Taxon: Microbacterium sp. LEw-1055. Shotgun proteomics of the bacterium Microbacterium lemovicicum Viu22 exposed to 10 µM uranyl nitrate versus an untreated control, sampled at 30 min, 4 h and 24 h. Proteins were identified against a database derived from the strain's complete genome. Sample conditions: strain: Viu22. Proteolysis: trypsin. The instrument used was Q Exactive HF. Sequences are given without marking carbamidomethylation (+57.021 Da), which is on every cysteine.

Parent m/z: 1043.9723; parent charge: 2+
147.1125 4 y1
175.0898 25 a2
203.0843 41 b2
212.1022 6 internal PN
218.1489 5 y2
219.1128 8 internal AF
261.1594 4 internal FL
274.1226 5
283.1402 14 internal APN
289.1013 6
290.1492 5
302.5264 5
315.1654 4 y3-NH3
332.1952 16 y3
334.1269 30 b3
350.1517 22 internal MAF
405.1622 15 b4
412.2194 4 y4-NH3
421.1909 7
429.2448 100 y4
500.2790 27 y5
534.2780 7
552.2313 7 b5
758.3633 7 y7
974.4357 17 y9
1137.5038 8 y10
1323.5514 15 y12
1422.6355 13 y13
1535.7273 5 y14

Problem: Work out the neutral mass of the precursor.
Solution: The expression (m/z − 1.00728) × 2 evaluates to 2085.930 Da.

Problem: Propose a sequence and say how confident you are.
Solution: AMMAFLVDAYSEEEAPNAK - high, 99%